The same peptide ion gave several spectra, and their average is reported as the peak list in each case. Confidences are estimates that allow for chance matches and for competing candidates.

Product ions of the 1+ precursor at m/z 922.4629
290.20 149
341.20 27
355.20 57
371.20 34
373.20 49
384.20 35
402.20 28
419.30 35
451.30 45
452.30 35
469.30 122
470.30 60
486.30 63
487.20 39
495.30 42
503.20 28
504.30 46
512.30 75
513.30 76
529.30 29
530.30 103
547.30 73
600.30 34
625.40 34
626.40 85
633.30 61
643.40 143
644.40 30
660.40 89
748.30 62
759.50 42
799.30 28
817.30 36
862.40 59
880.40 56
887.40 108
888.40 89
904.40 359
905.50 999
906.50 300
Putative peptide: YVIQEDR
How sure: 99%
Modifications: none; Theoretical neutral mass: 921.4556 Da; Bonds covered: 3 of 6; Taxon: Gallus gallus; Residues the ladder does not order: Y1-V2, Q4-E5, D6-R7
Labelled peaks:
905.50 → parent-NH3
904.40 → parent-H2O
290.20 → y2
643.40 → y5-NH3
530.30 → y4-NH3
660.40 → y5
547.30 → y4
486.30 → b4-H2O
644.40 → y5-NH3 iso1

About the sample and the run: Taxon: Gallus gallus. The fragments were produced by CID. Fragment tolerance: 0.5 m/z.